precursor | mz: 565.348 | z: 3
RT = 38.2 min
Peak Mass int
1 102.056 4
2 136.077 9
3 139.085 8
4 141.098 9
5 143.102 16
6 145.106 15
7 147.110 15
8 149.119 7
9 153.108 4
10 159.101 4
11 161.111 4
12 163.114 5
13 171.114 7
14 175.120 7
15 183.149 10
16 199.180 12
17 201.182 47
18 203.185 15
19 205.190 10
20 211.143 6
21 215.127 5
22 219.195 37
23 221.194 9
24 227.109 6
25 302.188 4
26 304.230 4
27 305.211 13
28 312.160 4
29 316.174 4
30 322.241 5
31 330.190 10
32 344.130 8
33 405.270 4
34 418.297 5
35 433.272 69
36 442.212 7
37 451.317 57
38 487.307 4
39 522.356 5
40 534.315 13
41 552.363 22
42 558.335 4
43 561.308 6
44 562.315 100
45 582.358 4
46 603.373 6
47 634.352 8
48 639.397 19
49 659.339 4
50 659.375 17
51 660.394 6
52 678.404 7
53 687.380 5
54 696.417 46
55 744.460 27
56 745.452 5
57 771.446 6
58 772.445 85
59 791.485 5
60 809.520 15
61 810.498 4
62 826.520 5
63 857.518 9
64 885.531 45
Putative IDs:
1) (+304.21)-QEPLLIGSTK(+304.21) - confident
Mods: an iTRAQ 8-plex tag on the N-terminus and an iTRAQ 8-plex tag on K10
Calculated monoisotopic mass: 1693.0235 Da
Explained intensity: 54%
Bond coverage: 8 of 9
Protein's organism: Homo sapiens
Precursor neutral mass: 1693.022 Da
Order not fixed by the main ion series: P3-L4
Matched peaks:
- y1, 451.32
- y2, 552.36
- y3, 639.40
- y4, 696.42
- b1, 433.27
- b2, 562.32
- b4, 772.45
- b5, 885.53
- y4-18, 678.40
- y5-18, 791.49
- a1, 405.27
- a2, 534.32
- int(IG), 171.11
- int(PL-28), 183.15
- int(PL), 211.14
- imm E, 102.06
- tag ion, 305.21

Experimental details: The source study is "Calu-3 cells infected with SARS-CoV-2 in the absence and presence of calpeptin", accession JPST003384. The sample under study is from Homo sapiens. The study examines how the proteome of the human lung adenocarcinoma cell line Calu-3 changes on SARS-CoV-2 infection. Infection was done with and without calpeptin, a cysteine protease inhibitor that acts on the viral protease Mpro and on host cathepsin L and calpain. Each sample was fractionated, apparently by cation exchange, and the fractions were analysed by LC-MS/MS. Recorded for this sample: strain: Calu-3; material: cells. Proteins were digested with trypsin. For these measurements the instrument was TripleTOF 5600.